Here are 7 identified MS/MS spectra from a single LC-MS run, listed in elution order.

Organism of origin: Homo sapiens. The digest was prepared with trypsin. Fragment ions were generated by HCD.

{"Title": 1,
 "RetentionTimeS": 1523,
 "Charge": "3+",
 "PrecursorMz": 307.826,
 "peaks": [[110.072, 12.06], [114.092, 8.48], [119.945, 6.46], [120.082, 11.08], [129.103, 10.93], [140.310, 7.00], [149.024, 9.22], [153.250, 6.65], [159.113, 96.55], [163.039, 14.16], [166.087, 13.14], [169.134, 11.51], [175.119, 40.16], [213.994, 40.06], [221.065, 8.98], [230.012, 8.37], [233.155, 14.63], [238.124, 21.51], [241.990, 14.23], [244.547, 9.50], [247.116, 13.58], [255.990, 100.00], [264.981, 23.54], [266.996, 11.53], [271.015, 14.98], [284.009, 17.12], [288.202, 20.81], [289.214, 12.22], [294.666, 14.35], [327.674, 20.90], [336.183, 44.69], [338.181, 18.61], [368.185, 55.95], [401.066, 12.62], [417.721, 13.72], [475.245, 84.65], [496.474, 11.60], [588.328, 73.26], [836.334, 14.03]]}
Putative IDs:
1) SVM[Oxidation]LHYR (confident, 99%)
What each peak is: 159.113: a2, 475.245: y3, 588.328: y4, 368.185: y5++, 336.183: y5-CH4SO++, 175.119: y1, 238.124: y3++, 338.181: y2, 294.666: y4++, 417.721: y6++, 110.072: imm. H

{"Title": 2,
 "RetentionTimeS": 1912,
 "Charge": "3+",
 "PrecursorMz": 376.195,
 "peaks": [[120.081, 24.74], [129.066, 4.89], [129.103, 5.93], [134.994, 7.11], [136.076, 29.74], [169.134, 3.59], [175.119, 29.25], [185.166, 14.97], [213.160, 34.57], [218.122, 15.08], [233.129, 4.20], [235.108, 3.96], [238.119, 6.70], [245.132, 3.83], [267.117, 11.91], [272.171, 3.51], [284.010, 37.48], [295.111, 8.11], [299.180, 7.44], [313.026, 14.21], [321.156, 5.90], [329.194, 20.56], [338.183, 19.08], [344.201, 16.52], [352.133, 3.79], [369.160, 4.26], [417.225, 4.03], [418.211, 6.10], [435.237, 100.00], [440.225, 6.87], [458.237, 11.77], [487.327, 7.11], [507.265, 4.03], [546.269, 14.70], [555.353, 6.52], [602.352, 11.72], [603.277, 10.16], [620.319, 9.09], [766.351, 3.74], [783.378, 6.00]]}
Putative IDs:
1) VLMYGQPYR (confident, 99%)
What each peak is: 435.237: y3, 213.160: b2, 136.076: imm. Y, 175.119: y1, 338.183: y2, 344.201: b3, 218.122: y3++, 185.166: a2, 267.117: int(MY-CO), 620.319: y5, 295.111: int(MY), 418.211: y3-NH3, 783.378: y6, 321.156: y2-NH3, 507.265: b4, 417.225: y3-H2O, 245.132: int(LM), 352.133: int(MYG), 766.351: y6-NH3

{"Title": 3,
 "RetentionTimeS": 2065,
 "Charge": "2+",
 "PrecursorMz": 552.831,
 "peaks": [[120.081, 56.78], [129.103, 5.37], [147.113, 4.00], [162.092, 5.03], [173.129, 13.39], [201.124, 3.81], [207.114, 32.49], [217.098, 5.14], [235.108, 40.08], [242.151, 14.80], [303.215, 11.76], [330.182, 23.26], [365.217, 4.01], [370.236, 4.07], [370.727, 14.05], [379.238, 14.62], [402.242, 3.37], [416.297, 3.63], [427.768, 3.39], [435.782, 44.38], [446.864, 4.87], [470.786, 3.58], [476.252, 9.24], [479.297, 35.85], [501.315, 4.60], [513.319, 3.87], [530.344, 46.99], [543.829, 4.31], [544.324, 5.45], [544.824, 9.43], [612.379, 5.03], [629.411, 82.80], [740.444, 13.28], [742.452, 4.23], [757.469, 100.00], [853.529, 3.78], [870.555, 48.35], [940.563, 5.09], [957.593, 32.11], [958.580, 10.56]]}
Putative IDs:
1) FSLQVNIRK (confident, 99%)
What each peak is: 757.469: y6, 629.411: y5, 120.081: imm. F, 870.555: y7, 530.344: y4, 435.782: y7++, 235.108: b2, 479.297: y8++, 207.114: a2, 957.593: y8, 330.182: b3-H2O, 242.151: int(LQ), 379.238: y6++, 370.727: y6-NH3++, 173.129: int(SL-CO), 740.444: y6-NH3, 303.215: y2, 476.252: b4, 129.103: y1-H2O, 217.098: b2-H2O, 940.563: y8-NH3, 612.379: y5-NH3, 543.829: precursor-H2O++, 147.113: y1, 513.319: y4-NH3, 201.124: int(SL), 853.529: y7-NH3, 416.297: y3, 470.786: y8-NH3++

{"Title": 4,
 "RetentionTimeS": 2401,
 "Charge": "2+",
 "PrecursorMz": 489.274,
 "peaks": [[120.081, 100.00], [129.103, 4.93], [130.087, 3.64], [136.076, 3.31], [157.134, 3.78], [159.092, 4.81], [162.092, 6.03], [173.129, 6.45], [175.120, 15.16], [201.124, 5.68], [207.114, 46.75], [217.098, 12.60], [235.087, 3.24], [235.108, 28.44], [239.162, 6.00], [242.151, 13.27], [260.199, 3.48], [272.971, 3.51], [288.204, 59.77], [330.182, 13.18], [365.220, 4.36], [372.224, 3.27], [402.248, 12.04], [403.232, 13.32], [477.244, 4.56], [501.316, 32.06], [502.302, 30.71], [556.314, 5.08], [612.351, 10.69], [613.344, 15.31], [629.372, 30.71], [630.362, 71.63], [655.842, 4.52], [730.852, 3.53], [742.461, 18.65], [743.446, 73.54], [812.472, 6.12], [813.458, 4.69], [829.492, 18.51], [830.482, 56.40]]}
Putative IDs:
1) FSLQVN[Deamidated]IR (fairly confident, 85%)
2) FSLQ[Deamidated]VNIR (doubtful, 10%)
The fragments leave the site open.
What each peak is (first sequence): 120.081: imm. F, 743.446: y6, 630.362: y5, 288.204: y2, 830.482: y7, 207.114: a2, 502.302: y4, 235.108: b2, 175.120: y1, 403.232: y3, 242.151: int(LQ), 330.182: b3-H2O, 217.098: b2-H2O, 173.129: int(SL-CO), 812.472: y7-H2O, 201.124: int(SL), 813.458: y7-NH3, 372.224: y6++

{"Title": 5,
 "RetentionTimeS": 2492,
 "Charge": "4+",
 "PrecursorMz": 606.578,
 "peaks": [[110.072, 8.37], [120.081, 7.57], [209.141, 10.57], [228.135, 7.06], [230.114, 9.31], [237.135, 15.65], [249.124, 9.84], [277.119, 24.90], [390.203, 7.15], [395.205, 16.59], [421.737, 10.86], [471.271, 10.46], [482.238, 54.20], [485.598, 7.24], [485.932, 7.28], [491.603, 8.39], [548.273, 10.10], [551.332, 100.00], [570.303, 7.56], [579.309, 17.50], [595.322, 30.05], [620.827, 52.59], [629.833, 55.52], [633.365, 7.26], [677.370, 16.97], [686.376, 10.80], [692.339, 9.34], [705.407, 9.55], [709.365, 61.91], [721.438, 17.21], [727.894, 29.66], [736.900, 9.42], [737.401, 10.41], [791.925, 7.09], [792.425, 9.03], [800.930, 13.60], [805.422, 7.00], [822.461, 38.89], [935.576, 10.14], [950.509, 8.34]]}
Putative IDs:
1) HVQVAVAHVSETITQLNLSGYR via the M+1 peak (fairly confident, 90%)
What each peak is: 709.365: y6, 629.833: b12++, 482.238: y4, 620.827: b12-H2O++, 595.322: y5, 727.894: b14-H2O++, 579.309: b11++, 677.370: b13-H2O++, 395.205: y3, 237.135: b2, 800.930: b15++, 421.737: b8++, 686.376: b13++, 209.141: a2, 471.271: b9++, 737.401: b14++ isotope, 705.407: b7, 736.900: b14++, 692.339: y6-NH3, 230.114: int(TQ), 792.425: b15-H2O++ isotope, 491.603: b14+++, 110.072: imm. H, 950.509: y8, 570.303: b11-H2O++, 791.925: b15-H2O++, 228.135: int(VQ), 805.422: y7-NH3

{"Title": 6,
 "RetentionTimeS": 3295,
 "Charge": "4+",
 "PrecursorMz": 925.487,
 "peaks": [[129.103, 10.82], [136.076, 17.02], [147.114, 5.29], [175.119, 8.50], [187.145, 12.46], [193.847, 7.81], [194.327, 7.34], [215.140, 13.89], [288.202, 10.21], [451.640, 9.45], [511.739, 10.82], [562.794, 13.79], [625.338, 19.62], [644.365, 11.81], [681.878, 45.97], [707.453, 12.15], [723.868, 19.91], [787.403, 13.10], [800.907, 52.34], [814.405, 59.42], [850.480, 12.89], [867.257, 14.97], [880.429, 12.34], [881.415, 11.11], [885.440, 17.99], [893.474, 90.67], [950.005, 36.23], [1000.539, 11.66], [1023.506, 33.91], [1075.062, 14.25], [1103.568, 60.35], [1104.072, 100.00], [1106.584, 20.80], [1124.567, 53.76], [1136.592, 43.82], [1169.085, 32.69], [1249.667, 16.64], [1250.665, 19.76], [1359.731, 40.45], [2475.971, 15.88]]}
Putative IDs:
1) TLLEGPDPAELLLMGSYLGKPGPPQPAAAPEGQDLR (fairly confident, 90%)
What each peak is: 1104.072: y22++ isotope, 893.474: y18++, 1103.568: y22++, 814.405: y7, 1124.567: y11, 800.907: y16++, 1136.592: b11, 950.005: y19++, 1023.506: b10, 1169.085: y23++, 723.868: y14++, 1250.665: b12 isotope, 885.440: y8, 136.076: imm. Y, 1249.667: b12, 1075.062: y21++, 215.140: b2, 562.794: y11++, 187.145: a2, 288.202: y2, 175.119: y1

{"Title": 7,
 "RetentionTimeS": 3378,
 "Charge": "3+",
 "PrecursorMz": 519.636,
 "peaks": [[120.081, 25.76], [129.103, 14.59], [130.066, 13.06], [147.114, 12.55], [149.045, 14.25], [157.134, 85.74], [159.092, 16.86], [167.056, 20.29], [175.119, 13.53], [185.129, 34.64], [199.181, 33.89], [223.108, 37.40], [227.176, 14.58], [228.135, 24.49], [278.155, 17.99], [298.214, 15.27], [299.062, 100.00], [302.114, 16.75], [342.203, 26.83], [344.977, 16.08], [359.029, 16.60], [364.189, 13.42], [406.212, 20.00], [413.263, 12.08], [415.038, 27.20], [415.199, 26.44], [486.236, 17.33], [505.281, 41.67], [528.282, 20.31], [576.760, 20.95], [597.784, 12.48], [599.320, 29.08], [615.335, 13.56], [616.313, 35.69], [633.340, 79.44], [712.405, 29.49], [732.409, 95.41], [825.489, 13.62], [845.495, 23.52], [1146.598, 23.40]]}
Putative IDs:
1) AILIDWLVQVQMK (confident, 99%)
What each peak is: 732.409: y6, 157.134: a2, 633.340: y5, 505.281: y4, 616.313: y5-NH3, 185.129: b2, 199.181: int(IL-CO), 712.405: b6, 342.203: int(LID), 415.199: int(IDW), 228.135: int(VQ), 845.495: y7, 1146.598: y9, 528.282: int(LIDW), 406.212: y3, 278.155: y2, 159.092: imm. W, 302.114: int(DW), 298.214: b3, 129.103: y1-H2O, 227.176: int(IL), 825.489: b7, 147.114: y1